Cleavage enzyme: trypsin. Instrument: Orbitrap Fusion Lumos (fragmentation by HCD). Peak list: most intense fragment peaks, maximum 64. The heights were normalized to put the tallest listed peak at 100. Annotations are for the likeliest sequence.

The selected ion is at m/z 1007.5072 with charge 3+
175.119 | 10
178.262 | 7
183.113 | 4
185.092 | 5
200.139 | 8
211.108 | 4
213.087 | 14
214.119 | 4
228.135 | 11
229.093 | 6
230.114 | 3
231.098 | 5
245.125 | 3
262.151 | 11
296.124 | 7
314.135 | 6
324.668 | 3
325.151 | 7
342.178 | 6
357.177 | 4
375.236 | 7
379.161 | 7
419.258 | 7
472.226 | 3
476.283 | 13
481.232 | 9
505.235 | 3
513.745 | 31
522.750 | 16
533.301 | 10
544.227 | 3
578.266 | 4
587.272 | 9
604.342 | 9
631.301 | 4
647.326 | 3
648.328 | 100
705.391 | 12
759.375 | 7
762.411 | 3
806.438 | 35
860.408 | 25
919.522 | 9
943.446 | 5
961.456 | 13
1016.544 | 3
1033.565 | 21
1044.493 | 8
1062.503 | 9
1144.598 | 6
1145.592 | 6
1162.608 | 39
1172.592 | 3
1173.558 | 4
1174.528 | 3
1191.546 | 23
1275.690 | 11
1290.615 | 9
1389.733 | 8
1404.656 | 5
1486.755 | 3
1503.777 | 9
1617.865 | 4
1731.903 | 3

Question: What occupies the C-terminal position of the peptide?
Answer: Residue: arginine (R).

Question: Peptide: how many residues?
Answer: Number of residues: 24.

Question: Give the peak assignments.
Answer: 175.12: y_1; 185.09: internal DP-CO; 200.14: internal NL-CO; 213.09: internal DP; 214.12: internal VN; 228.14: internal NL; 229.09: internal NN; 230.11: internal TQ; 231.10: internal TE; 245.13: y_2-NH3; 262.15: y_2; 296.12: internal PDT-H2O; 314.14: internal PDT; 342.18: internal NLN; 357.18: internal NIE; 375.24: y_3; 419.26: b_1; 476.28: y_4; 533.30: b_2; 544.23: internal PDTTE; 604.34: y_5; 631.30: b_3-NH3; 648.33: b_3; 705.39: y_6; 806.44: y_7; 860.41: b_5; 919.52: y_8; 943.45: b_6-H2O; 961.46: b_6; 1016.54: y_9-NH3; 1033.57: y_9; 1044.49: b_7-H2O; 1062.50: b_7; 1144.60: y_10-H2O; 1145.59: y_10-H2O iso1; 1162.61: y_10; 1174.53: b_8-NH3; 1191.55: b_8; 1275.69: y_11; 1290.62: b_9; 1389.73: y_12; 1404.66: b_10; 1486.76: y_13-NH3; 1503.78: y_13

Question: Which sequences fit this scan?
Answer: [TMTpro]-NNDPDTTEVNLNNIENITTQTLSR
Estimated confidence: secure, 99%
Other possibilities: none found

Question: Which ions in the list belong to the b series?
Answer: b1, b2, b3, b5, b6, b7, b8, b9 and b10.